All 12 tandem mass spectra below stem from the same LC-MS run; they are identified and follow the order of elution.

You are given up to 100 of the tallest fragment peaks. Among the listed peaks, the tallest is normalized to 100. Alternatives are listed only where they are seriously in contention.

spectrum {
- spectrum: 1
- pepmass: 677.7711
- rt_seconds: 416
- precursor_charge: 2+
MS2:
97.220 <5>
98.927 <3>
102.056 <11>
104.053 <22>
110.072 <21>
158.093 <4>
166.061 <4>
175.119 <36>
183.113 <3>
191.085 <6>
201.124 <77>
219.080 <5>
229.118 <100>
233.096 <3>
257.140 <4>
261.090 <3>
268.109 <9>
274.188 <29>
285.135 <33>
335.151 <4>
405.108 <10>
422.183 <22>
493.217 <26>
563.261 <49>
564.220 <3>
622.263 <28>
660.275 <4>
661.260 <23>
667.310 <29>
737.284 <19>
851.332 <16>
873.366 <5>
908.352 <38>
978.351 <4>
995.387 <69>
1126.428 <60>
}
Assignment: VEMSGNDEASC[Carbamidomethyl]R
P(correct): 99%
Measured neutral mass: 1353.528 Da
Fragment matches:
ion	m/z
b(2)	229.12
a(2)	201.12
y(9)	995.39
y(10)	1126.43
y(8)	908.35
y(1)	175.12
y(5)	622.26
y(4)	493.22
y(3)	422.18
imm M	104.05
y(6)	737.28
y(7)	851.33
imm E	102.06
internal MS-28	191.09
internal MS	219.08
y(9)-17	978.35
y(1)-17	158.09
y(2)	335.15
internal EM-28	233.10
internal EM	261.09

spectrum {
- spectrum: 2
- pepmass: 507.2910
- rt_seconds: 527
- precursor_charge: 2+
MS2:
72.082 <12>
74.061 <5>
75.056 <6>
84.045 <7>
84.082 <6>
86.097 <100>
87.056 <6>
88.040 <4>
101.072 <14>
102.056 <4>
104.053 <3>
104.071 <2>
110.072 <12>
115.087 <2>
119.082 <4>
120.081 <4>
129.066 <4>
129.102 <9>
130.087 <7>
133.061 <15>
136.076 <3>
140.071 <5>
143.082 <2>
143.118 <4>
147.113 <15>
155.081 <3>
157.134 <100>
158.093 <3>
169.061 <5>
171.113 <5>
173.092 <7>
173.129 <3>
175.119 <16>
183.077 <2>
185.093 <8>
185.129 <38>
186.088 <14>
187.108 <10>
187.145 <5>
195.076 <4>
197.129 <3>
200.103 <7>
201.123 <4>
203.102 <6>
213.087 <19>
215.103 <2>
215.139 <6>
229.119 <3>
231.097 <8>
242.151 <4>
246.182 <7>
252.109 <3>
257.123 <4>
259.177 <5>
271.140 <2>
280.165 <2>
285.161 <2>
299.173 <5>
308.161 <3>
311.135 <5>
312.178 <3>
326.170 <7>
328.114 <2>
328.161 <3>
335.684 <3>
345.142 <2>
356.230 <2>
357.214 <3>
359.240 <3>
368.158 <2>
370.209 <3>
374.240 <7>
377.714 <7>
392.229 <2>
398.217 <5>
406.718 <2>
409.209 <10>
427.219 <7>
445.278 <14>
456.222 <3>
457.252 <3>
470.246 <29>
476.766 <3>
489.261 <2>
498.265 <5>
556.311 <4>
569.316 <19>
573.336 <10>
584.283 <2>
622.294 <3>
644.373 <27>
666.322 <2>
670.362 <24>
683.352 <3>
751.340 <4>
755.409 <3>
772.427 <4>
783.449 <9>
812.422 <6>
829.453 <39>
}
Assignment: ALGQAQAQVK
P(correct): 99%
Measured neutral mass: 1012.567 Da
Fragment matches:
ion	m/z
a(2)	157.13
imm L/I	86.10
y(8)	829.45
b(2)	185.13
y(6)	644.37
y(1)	147.11
imm Q	101.07
internal GQ	186.09
y(4)	445.28
imm V	72.08
y(5)	573.34
y(1)-18	129.10
y(2)	246.18
imm Q-17	84.05
y(3)	374.24
internal QA	200.10
y(1)-17	130.09
y(8)-17	812.42
imm K-17	84.08
internal LGQ	299.17
internal LG	171.11
y(7)	772.43
b(3)	242.15
internal GQA	257.12
y(5)-17	556.31
internal LG-28	143.12
y(3)-17	357.21
y(7)-17	755.41
internal QAQ	328.16
b(4)	370.21
internal GQ-28	158.09
y(8)-17(2+)	406.72
y(3)-18	356.23
internal AQA	271.14

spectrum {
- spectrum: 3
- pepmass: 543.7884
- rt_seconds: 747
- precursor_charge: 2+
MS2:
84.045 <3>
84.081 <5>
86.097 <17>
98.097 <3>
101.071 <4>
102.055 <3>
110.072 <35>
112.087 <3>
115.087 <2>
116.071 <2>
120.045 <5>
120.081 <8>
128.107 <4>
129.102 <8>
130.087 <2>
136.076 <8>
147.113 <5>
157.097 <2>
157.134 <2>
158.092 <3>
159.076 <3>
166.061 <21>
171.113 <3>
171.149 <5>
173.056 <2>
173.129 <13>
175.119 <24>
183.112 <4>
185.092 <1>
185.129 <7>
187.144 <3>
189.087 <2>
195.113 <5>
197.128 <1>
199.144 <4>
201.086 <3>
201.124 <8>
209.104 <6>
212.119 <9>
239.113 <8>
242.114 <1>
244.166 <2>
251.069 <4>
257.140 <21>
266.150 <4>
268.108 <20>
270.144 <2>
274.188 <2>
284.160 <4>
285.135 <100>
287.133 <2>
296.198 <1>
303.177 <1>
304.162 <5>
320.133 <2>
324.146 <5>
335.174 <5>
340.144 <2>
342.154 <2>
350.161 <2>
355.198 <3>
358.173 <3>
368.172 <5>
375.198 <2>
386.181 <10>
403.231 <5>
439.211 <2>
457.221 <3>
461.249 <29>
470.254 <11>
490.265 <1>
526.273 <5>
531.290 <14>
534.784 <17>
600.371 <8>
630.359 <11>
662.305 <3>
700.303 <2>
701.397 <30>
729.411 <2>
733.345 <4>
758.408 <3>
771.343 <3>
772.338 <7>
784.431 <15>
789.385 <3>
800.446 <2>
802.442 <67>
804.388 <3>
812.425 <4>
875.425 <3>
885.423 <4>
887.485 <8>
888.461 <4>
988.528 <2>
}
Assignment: FHTAVGVAER
P(correct): 99%
Measured neutral mass: 1085.562 Da
Fragment matches:
ion	m/z
b(2)	285.14
y(8)	802.44
imm H	110.07
y(7)	701.40
y(9)-18(2+)	461.25
y(1)	175.12
a(2)	257.14
p-18(2+)	534.78
y(8)-18	784.43
y(5)	531.29
y(6)	630.36
y(9)(2+)	470.25
b(3)	386.18
internal HT	239.11
internal VG-28	129.10
imm F	120.08
y(2)	304.16
b(3)-18	368.17
y(5)(2+)	266.15
imm R-17	112.09
internal AE	201.09
y(1)-17	158.09
imm E	102.06
imm E-18	84.05
y(3)-17	358.17
b(4)	457.22
internal AV	171.11
b(4)-18	439.21
y(3)	375.20
internal VG	157.10
y(2)-17	287.13

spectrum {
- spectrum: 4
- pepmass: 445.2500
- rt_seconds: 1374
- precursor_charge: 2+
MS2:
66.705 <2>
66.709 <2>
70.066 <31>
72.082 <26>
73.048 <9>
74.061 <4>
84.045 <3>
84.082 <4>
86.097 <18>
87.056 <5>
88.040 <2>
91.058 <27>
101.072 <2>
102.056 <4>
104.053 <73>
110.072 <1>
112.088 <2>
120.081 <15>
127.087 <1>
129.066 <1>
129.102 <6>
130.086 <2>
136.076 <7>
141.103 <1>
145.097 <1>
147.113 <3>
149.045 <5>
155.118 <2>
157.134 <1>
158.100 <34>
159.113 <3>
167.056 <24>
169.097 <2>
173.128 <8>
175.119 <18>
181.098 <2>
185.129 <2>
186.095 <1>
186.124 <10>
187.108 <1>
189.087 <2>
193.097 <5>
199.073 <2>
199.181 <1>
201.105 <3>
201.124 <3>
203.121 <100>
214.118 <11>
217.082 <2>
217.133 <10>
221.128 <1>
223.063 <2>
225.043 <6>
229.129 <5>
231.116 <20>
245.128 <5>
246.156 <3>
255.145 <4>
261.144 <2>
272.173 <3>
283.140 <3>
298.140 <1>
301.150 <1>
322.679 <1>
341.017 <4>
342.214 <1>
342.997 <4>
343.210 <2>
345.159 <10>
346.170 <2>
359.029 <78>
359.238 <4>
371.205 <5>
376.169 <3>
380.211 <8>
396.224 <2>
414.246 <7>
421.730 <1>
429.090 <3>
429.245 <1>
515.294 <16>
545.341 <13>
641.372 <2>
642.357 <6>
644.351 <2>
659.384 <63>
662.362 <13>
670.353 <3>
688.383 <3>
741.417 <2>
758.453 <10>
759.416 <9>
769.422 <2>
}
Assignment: MVNVSIAR
P(correct): 99%
Measured neutral mass: 888.485 Da
Fragment matches:
ion	m/z
a(2)	203.12
imm M	104.05
y(6)	659.38
imm V	72.08
b(2)	231.12
imm L/I	86.10
y(1)	175.12
y(5)	545.34
internal VN	214.12
b(3)	345.16
internal VN-28	186.12
y(7)	758.45
internal SI-28	173.13
y(6)-17	642.36
y(2)-17	229.13
imm N	87.06
y(3)	359.24
y(2)	246.16
internal NVS-18	283.14
internal VS-28	159.11
internal SI	201.12
internal VS-18	169.10
internal IA	185.13
imm R-17	112.09
y(6)-18	641.37
internal NVS	301.15
y(4)-17	429.25
y(3)-17	342.21
internal VS	187.11
internal IA-28	157.13
Probably co-isolated: MPFTAAPR (2+), giving y(2) 272.17, y(3) 343.21, b(3) 376.17, y(4) 414.25, y(5) 515.29, y(6) 662.36, y(7) 759.42

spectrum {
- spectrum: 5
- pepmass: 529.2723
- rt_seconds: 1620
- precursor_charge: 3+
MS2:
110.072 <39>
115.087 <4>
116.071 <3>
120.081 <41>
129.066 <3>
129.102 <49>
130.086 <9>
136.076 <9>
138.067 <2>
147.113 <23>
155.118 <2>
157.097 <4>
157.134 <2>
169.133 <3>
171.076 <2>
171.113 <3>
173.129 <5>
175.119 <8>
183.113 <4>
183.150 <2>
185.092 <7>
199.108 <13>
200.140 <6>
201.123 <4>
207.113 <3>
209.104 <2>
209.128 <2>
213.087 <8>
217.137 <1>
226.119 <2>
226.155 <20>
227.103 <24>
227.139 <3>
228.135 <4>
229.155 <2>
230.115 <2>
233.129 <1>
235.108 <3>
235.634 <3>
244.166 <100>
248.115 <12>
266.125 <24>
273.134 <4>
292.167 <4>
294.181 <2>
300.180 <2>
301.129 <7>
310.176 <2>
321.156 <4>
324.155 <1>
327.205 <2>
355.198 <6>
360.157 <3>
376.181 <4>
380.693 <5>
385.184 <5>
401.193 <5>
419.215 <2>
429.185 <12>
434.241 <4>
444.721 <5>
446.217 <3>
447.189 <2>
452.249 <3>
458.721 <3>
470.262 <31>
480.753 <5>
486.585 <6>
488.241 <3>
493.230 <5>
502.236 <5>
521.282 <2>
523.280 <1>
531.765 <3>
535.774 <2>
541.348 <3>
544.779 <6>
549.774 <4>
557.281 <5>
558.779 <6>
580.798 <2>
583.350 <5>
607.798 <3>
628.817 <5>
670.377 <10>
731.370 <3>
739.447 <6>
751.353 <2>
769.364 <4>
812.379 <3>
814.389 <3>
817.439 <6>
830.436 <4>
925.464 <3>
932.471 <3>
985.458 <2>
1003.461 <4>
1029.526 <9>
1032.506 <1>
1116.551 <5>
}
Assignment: GAHYKPDFSLPEPK
P(correct): 99%
Measured neutral mass: 1584.795 Da
Fragment matches:
ion	m/z
y(2)	244.17
y(1)-18	129.10
imm F	120.08
imm H	110.07
y(4)	470.26
b(3)	266.13
internal PE	227.10
y(1)	147.11
y(2)-18	226.16
internal PE-28	199.11
b(4)	429.19
b(3)-18	248.12
y(6)	670.38
y(9)	1029.53
y(1)-17	130.09
imm Y	136.08
internal PD	213.09
internal HY	301.13
internal PD-28	185.09
b(10)(2+)	558.78
y(12)(3+)	486.59
y(7)	817.44
y(3)-18	355.20
b(9)(2+)	502.24
b(10)	1116.55
b(5)	557.28
b(9)-18(2+)	493.23
b(7)(2+)	385.18
internal SL-28	173.13
y(5)	583.35
a(4)	401.19
internal HY-28	273.13
internal SL-18	183.11
b(9)	1003.46
b(7)	769.36
b(7)-18(2+)	376.18
internal SL	201.12
b(10)-18(2+)	549.77
internal YK	292.17
internal FS-28	207.11
y(4)(2+)	235.63
y(2)-17	227.14
b(8)(2+)	458.72
y(8)	932.47
internal FS	235.11
y(4)-18	452.25
b(2)	129.07
internal PDF	360.16
internal PDFS	447.19
b(9)-18	985.46
b(7)-18	751.35
internal AH	209.10
internal PEP	324.16

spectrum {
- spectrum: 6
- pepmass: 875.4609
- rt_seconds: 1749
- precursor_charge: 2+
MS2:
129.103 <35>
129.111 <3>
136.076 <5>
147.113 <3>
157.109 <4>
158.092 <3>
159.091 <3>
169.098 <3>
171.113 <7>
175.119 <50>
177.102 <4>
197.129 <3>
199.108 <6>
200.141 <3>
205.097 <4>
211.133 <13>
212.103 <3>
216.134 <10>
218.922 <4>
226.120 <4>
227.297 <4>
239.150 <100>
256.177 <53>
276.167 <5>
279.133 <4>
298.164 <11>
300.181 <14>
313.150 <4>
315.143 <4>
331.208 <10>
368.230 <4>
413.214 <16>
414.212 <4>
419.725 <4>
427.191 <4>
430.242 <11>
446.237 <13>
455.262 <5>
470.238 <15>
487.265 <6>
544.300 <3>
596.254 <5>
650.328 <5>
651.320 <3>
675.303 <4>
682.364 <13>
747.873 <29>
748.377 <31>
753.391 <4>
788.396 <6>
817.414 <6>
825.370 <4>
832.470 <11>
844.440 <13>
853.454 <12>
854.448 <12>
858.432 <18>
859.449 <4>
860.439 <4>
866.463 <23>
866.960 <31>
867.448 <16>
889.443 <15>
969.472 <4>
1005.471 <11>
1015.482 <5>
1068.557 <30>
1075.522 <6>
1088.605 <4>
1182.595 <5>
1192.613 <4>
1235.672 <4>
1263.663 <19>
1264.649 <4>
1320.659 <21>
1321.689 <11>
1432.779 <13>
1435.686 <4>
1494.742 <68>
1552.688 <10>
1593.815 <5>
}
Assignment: VRPAGSNPLGGWAGPGTR
P(correct): 99%
Measured neutral mass: 1748.907 Da
Fragment matches:
ion	m/z
b(2)-17	239.15
y(16)	1494.74
b(2)	256.18
y(1)	175.12
y(16)(2+) isotope	748.38
p-17(2+)	866.96
y(11)	1068.56
y(16)(2+)	747.87
p-18(2+)	866.46
b(13)	1263.66
y(9)	858.43
y(4)-17	413.21
y(5)-17	470.24
b(7)	682.36
y(4)	430.24
internal LG	171.11
y(17)-17(2+)	817.41
y(5)	487.27
b(17)(2+)	788.40
y(2)	276.17
y(12)	1182.60
b(12)	1192.61
internal GWA	315.14
internal PAGS	313.15
a(13)	1235.67
internal LGGW	414.21
internal PAG	226.12
internal PAGSN	427.19
y(1)-18	157.11
internal PA	169.10
y(1)-17	158.09
internal NP	212.10
imm W	159.09
Probably co-isolated: TPSSDSTWTLNDDGVR (2+), giving b(2) 199.11, y(3) 331.21, y(4) 446.24, y(6) 675.30, y(8) 889.44, y(9) 1075.52, y(14) 1552.69

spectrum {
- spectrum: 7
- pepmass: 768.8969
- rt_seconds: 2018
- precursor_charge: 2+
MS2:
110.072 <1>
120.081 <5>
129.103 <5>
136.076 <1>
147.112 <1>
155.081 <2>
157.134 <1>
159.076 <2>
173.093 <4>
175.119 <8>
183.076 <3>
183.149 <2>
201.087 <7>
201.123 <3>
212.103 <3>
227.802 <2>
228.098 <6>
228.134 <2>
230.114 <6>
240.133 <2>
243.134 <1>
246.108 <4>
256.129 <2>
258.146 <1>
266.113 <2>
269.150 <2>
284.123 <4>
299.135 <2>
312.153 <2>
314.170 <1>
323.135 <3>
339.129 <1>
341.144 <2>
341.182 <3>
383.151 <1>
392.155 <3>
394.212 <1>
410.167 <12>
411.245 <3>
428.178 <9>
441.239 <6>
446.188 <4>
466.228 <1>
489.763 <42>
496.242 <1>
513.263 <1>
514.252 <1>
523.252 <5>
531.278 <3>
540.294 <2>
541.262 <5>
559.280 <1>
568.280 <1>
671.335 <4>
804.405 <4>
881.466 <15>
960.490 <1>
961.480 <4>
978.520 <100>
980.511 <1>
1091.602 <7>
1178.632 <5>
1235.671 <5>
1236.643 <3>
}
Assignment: EATGSLPPIMEVHR
P(correct): 99%
Measured neutral mass: 1535.779 Da
Fragment matches:
ion	m/z
y(8)	978.52
y(8)(2+)	489.76
y(7)	881.47
b(5)-18	428.18
y(1)	175.12
b(2)	201.09
y(9)	1091.60
internal TGS-18	228.10
internal ATG	230.11
y(7)(2+)	441.24
b(6)-18	541.26
y(11)	1235.67
y(10)	1178.63
b(3)-18	284.12
y(5)	671.34
a(2)	173.09
b(5)	446.19
internal TGS	246.11
y(8)-17	961.48
y(3)	411.25
a(6)	531.28
internal SL	201.12
b(2)-18	183.08
internal ATG-18	212.10
internal TG	159.08
y(4)	540.29
b(4)-18	341.14
internal GSL-18	240.13
b(6)	559.28
internal PPIME	568.28
imm H	110.07
internal GSL	258.15

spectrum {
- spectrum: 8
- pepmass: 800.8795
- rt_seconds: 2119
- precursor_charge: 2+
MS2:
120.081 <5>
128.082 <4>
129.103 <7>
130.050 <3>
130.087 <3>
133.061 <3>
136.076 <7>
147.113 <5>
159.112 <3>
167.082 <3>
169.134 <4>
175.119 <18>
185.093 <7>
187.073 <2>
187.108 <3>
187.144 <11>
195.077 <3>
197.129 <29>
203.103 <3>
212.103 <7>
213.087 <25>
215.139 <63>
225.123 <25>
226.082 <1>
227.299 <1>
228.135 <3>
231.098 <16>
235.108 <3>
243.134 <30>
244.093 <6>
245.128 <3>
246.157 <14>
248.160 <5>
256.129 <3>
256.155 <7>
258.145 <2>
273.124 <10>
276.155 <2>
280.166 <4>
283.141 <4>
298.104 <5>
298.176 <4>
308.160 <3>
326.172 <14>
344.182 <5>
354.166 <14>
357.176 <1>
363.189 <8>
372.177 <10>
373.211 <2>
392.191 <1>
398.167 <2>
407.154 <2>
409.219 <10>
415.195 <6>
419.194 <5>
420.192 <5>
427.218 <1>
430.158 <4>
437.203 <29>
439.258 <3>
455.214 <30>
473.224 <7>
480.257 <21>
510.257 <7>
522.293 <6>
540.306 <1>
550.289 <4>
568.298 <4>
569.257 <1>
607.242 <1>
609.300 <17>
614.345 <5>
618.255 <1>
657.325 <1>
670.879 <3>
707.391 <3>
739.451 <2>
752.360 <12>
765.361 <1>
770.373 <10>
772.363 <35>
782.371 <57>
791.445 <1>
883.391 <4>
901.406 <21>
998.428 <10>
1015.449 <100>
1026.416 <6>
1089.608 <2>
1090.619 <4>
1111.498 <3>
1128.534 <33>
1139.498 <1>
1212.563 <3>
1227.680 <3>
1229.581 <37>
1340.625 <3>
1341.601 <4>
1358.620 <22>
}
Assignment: ELETINEYEAYAR
P(correct): 99%
Measured neutral mass: 1599.744 Da
Fragment matches:
ion	m/z
y(8)	1015.45
a(2)	215.14
y(10)	1229.58
y(6)	772.36
y(9)	1128.53
b(2)	243.13
b(4)-18	455.21
internal ET-18	213.09
b(2)-18	225.12
y(11)	1358.62
y(7)	901.41
y(4)	480.26
y(1)	175.12
y(5)	609.30
internal ET	231.10
y(2)	246.16
b(3)-18	354.17
y(3)	409.22
y(8)-17	998.43
b(3)	372.18
imm Y	136.08
b(4)	473.22
internal NE	244.09
a(3)	344.18
b(5)-18	568.30
y(7)-18	883.39
y(11)-17	1341.60
internal ET-28	203.10
internal IN	228.14
y(11)-18	1340.63
internal AY	235.11
y(9)-17	1111.50
y(10)-17	1212.56
internal NEY	407.15
internal NE-18	226.08
internal INE	357.18
y(3)-17	392.19

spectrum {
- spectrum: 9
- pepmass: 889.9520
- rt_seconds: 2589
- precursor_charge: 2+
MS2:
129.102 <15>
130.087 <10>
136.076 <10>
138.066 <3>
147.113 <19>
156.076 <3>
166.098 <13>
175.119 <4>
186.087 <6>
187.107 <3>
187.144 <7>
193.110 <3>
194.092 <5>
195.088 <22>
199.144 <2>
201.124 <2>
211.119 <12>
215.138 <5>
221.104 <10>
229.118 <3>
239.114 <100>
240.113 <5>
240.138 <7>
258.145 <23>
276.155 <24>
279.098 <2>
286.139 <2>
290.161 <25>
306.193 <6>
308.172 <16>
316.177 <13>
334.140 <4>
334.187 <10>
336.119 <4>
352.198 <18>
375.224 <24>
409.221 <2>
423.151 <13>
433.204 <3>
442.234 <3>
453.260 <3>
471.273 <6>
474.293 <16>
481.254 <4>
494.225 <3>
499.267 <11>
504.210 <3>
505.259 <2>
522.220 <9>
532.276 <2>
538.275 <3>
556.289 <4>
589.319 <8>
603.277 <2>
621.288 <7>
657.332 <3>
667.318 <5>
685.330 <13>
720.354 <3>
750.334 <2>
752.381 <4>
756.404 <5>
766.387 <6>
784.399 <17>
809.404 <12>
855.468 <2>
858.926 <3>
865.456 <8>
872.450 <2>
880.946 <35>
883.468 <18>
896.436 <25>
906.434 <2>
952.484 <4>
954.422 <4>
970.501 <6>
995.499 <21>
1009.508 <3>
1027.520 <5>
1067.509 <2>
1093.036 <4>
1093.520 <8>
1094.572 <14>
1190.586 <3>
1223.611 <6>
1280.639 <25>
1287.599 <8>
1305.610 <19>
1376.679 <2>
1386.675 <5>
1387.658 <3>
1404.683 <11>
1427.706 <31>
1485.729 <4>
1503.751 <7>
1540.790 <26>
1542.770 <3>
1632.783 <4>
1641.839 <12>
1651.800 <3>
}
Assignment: HTIFGEVVSGYDVVEK
P(correct): 99%
Measured neutral mass: 1777.889 Da
Fragment matches:
ion	m/z
b(2)	239.11
p-18(2+)	880.95
y(13)	1427.71
y(14)	1540.79
y(8)	896.44
y(12)	1280.64
y(3)	375.22
y(2)	276.16
y(2)-18	258.15
y(9)	995.50
b(12)	1305.61
y(1)	147.11
b(3)	352.20
b(8)	883.47
b(7)	784.40
y(4)	474.29
y(1)-18	129.10
y(10)	1094.57
b(6)	685.33
internal SGYD	423.15
a(2)	211.12
y(7)	809.40
y(15)	1641.84
b(13)	1404.68
b(4)	499.27
y(1)-17	130.09
b(3)-18	334.19
imm Y	136.08
b(2)-18	221.10
y(5)	589.32
b(8)-18	865.46
b(12)-18	1287.60
internal TI-28	187.14
b(14)	1503.75
y(11)	1223.61
b(7)-18	766.39
b(9)	970.50
a(4)	471.27
b(13)-18	1386.68
b(10)	1027.52
a(7)	756.40
b(6)-18	667.32
internal TI	215.14
internal GYD	336.12
b(14)-18	1485.73
b(9)-18	952.48
b(15)	1632.78
y(6)	752.38
b(4)-18	481.25
b(5)	556.29
internal FGE	334.14
b(11)	1190.59
internal EV	229.12
a(6)	657.33
b(10)-18	1009.51
b(5)-18	538.28
b(8)(2+)	442.23
internal VS	187.11
a(8)	855.47
internal GEV	286.14
a(13)	1376.68
b(10)-18(2+)	505.26
internal YD	279.10
internal VV	199.14
internal EV-28	201.12

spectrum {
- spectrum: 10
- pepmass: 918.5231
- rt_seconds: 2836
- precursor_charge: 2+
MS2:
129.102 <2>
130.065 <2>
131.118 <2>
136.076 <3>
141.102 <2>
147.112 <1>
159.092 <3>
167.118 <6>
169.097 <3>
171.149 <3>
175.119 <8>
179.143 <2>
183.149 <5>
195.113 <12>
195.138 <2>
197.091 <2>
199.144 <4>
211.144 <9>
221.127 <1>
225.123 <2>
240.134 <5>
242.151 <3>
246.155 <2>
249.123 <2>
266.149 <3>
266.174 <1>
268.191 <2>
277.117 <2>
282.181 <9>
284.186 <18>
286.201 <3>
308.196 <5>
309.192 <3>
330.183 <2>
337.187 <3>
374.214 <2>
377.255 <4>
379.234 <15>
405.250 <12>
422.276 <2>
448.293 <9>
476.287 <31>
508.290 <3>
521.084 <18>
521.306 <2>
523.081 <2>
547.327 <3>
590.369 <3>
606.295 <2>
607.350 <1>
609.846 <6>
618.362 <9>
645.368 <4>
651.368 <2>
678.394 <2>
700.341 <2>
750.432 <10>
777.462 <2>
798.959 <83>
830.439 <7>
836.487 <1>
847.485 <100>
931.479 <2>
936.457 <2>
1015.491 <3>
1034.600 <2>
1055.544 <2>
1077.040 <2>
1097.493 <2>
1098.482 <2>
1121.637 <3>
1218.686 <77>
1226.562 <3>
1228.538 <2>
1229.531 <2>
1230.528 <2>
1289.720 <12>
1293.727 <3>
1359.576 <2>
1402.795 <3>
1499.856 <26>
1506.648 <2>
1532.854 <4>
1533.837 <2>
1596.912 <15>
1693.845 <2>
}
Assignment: AAPPPLAPSGTVVAVAYVR
P(correct): 99%
Measured neutral mass: 1835.032 Da
Fragment matches:
ion	m/z
y(17)(2+)	847.49
y(16)(2+)	798.96
y(12)	1218.69
internal PPPLA	476.29
y(15)	1499.86
internal PPLA	379.23
y(16)	1596.91
internal PP	195.11
y(13)	1289.72
internal PPPL	405.25
y(15)(2+)	750.43
internal PLA	282.18
internal PL	211.14
b(7)	618.36
y(1)	175.12
y(12)(2+)	609.85
internal PP-28	167.12
b(3)	240.13
internal PPL	308.20
internal PL-28	183.15
internal VV	199.14
y(13)(2+)	645.37
a(7)	590.37
b(4)	337.19
internal APP	266.15
b(6)	547.33
internal AP	169.10
a(4)	309.19
y(11)	1121.64
internal VV-28	171.15
y(14)	1402.80
internal AVA	242.15
imm Y	136.08
y(4)	508.29
y(10)	1034.60
y(6)	678.39
internal AP-28	141.10
y(7)	777.46

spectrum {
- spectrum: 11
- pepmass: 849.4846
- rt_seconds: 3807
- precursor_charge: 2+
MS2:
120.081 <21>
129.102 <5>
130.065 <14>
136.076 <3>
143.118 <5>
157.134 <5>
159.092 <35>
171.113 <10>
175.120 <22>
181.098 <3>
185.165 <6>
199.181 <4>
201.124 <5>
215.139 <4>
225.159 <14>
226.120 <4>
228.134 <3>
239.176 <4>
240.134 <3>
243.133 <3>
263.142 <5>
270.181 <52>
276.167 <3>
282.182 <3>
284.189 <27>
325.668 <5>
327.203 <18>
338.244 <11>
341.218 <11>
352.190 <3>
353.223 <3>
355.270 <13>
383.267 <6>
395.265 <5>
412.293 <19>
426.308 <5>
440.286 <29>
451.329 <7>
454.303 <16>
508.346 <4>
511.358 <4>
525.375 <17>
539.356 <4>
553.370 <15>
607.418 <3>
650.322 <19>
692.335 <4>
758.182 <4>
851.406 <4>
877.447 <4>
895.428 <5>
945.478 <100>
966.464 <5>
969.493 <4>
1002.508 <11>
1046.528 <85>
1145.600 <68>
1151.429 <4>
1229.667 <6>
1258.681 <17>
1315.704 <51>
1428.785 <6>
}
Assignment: VGILGLVTPGVTTWER
P(correct): 99%
Measured neutral mass: 1696.955 Da
Fragment matches:
ion	m/z
y(8)	945.48
y(9)	1046.53
y(10)	1145.60
b(3)	270.18
y(12)	1315.70
imm W	159.09
b(5)	440.29
y(1)	175.12
a(5)	412.29
a(6)	525.38
y(11)	1258.68
b(6)	553.37
a(4)	355.27
internal GILG	341.22
internal GI	171.11
y(13)	1428.79
b(4)	383.27
internal VT	201.12
internal GI-28	143.12
a(2)	129.10
y(5)	692.34

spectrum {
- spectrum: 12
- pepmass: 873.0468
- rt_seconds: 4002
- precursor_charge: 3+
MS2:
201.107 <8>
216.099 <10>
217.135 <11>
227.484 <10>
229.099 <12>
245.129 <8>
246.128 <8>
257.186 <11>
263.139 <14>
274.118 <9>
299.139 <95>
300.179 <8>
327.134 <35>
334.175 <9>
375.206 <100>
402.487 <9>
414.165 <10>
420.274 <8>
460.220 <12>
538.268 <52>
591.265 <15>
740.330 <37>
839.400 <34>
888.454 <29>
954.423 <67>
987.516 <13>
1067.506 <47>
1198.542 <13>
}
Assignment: YYSWSGTDPFTNMLDVSDYPMK
P(correct): 90%
Measured neutral mass: 2616.119 Da
Fragment matches:
ion	m/z
y(3)	375.21
a(2)	299.14
y(8)	954.42
y(4)	538.27
y(9)	1067.51
y(6)	740.33
b(2)	327.13
y(7)	839.40
y(10)-17(2+)	591.27
y(10)	1198.54
internal PM	229.10
internal PFTN	460.22
internal PF-28	217.14
internal TN	216.10
b(3)	414.17
internal SW	274.12
internal PF	245.13
internal PM-28	201.11

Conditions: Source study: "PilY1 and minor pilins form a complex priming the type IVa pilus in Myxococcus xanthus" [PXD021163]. Sample from Myxococcus xanthus DK 1622. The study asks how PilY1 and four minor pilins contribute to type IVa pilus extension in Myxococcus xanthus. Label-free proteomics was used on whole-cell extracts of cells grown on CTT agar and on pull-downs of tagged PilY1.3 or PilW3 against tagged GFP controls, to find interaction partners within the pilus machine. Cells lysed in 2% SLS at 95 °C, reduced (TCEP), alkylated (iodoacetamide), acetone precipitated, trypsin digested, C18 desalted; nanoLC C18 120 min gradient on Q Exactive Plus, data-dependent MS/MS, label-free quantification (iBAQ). Recorded for this sample: strain: DK1622 derivative. For digestion, trypsin was used.